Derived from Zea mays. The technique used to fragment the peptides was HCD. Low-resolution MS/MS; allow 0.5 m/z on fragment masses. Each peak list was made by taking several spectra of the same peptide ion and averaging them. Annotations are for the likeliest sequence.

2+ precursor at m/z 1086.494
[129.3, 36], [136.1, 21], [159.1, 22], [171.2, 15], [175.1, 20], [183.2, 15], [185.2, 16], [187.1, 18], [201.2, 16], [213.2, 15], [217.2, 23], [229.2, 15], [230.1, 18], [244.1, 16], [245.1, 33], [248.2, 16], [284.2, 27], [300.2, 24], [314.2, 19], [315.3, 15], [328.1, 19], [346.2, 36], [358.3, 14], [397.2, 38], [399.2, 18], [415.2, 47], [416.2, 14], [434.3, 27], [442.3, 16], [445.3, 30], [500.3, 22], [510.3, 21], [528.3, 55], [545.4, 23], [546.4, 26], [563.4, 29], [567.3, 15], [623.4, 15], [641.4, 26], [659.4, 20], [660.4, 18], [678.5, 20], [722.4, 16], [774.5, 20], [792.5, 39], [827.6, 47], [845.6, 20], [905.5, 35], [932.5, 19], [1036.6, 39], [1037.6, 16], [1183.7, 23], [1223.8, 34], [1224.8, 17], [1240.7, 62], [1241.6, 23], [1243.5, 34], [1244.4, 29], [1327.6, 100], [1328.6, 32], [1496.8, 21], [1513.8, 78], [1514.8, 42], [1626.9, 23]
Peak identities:
248.2	y2
434.3	y4
563.4	y5
678.5	y6
792.5	y7
905.5	y8
1036.6	y9
1183.7	y10
1240.7	y11
1327.6	y12
1513.8	y13
1626.9	y14
245.1	b2
346.2	b3
546.4	b5
659.4	b6
845.6	b7
932.5	b8
545.4	y5-H2O
774.5	y7-H2O
415.2	b4-H2O
528.3	b5-H2O
641.4	b6-H2O
217.2	a2
159.1	imm. W
416.2	b4-H2O M+1
1037.6	y9 M+1
1241.6	y11 M+1
1328.6	y12 M+1
1514.8	y13 M+1
Candidates: {"DETSLLWSGFMLNDEGETK": "99%"}
Modifications: none
Elemental formula: C94H142N22O35S
Monoisotopic mass: 2170.9729 Da
Matched intensity: 57%
Cleavages seen: 14 of 18